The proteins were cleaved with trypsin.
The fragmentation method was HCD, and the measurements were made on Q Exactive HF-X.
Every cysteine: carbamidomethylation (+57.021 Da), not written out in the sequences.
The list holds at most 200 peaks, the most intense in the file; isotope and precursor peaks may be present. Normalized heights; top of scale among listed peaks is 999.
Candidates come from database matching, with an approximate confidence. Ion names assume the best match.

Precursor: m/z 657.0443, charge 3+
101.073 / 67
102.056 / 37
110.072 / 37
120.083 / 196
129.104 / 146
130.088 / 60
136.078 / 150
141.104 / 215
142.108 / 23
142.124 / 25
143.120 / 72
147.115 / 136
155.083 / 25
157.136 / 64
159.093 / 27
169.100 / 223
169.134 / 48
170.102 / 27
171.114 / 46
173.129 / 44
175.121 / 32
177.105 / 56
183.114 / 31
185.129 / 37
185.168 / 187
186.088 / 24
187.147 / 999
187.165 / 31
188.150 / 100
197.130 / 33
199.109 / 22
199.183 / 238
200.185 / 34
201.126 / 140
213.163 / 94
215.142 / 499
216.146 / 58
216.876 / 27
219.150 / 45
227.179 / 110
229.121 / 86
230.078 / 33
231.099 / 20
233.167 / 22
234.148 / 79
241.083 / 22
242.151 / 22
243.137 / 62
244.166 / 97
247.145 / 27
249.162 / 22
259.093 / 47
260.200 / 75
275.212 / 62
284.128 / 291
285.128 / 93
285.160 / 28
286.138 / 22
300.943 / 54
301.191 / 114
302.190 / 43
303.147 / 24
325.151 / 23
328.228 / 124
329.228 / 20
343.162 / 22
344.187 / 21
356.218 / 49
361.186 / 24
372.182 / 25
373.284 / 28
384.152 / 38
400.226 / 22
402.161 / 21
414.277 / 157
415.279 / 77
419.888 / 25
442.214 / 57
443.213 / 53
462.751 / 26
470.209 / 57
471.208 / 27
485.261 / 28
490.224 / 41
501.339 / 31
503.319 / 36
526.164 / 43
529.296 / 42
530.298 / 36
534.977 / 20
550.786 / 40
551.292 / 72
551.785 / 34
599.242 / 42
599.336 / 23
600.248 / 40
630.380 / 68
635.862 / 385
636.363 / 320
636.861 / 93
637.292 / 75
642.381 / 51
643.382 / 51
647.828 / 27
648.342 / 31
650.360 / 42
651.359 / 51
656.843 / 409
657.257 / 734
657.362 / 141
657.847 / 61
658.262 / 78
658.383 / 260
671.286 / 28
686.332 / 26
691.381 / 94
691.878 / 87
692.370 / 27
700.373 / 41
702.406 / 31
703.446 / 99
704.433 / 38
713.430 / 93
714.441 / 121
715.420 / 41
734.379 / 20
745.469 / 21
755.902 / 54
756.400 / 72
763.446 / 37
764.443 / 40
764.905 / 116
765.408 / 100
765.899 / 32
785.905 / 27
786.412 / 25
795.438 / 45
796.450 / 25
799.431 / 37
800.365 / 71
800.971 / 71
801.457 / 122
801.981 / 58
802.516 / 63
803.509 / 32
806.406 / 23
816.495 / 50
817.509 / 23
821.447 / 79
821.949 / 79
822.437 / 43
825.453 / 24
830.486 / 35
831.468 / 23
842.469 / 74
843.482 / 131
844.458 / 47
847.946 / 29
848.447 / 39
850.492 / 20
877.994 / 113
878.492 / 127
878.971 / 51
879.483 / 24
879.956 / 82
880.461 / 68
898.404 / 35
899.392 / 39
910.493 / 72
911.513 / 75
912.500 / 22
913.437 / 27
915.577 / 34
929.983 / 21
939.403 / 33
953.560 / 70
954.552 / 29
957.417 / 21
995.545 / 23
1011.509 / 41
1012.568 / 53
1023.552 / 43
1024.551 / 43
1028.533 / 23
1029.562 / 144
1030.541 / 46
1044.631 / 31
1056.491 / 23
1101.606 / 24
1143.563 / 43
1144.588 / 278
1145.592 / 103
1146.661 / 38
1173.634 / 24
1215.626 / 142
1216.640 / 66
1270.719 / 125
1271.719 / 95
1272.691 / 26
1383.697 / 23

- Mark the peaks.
  147.12: y_1
260.20: y_2
373.28: y_3
187.15: y_3 2+
501.34: y_4
745.47: y_6
953.56: y_8
1270.72: y_11
635.86: y_11 2+
700.37: y_12 2+
764.91: y_13 2+
821.45: y_14 2+
877.99: y_15 2+
215.14: b_2
328.23: b_3
129.10: y_1-H2O
130.09: y_1-NH3
691.38: y_12-H2O 2+
755.90: y_13-H2O 2+
756.40: y_13-NH3 2+
197.13: b_2-H2O
651.36: parent-NH3 3+
284.13: internal-EPG
372.18: internal-IEE
101.07: imm Q
102.06: imm E
110.07: imm H
136.08: imm Y
216.15: b_2 isotope
329.23: b_3 isotope
636.36: y_11 2+ isotope
636.86: y_11 2+ 2nd isotope
691.88: y_12-H2O 2+ isotope
765.41: y_13 2+ isotope
821.95: y_14 2+ isotope
878.49: y_15 2+ isotope
1271.72: y_11 isotope

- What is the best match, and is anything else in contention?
  TILIEEPGYHAMIQLLK (prob. 0.99)

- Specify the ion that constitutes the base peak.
  The ion at m/z 187.147 is y_3 2+, corresponding to the last 3 residues (LLK), charge 2+.